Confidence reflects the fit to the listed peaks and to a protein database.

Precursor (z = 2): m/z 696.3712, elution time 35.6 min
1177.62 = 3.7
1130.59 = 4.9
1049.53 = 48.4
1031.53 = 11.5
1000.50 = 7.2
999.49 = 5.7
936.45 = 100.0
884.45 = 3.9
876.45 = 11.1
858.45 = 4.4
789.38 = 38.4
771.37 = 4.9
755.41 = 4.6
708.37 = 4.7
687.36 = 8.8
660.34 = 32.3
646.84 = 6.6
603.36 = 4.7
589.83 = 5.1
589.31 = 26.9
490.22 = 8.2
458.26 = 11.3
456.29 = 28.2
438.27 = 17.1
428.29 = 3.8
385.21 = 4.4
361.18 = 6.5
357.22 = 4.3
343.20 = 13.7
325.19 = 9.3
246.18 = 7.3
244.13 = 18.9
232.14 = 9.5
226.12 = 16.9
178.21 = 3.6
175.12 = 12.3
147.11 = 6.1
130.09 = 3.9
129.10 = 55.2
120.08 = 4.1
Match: VDKLFEAVEEGR
Probability: 0.90
PTMs: none
Formula: C61H98N16O21
Theoretical neutral mass: 1390.7092 Da
Intensity explained: 66%
Bonds covered: 10 of 11
Neutral mass: 1390.728 Da
Peptide ends: one end was not made by the enzyme
Ion assignments: 175.12 is y1+ +R; 232.14 is y2+ +G; 361.18 is y3+ +E; 490.22 is y4+ +E; 660.34 is y6+ +AV; 789.38 is y7+ +E; 936.45 is y8+ +F; 1049.53 is y9+ +L; 1177.62 is y10+ +K; 646.84 is y11++ +D; 343.20 is b3+ +VDK; 456.29 is b4+ +L; 603.36 is b5+ +F; 771.37 is y7-H2O+; 325.19 is b3-H2O+; 438.27 is b4-H2O+; 428.29 is a4+; 687.36 is parent-H2O++; 244.13 is int. DK; 357.22 is int. DKL; 120.08 is immonium F

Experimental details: Recorded for this sample: run type: standard; material: synthetic tryptic peptide pool. Acquired on Orbitrap Fusion ETD with HCD. No biological sample was used; the peptides were synthesised.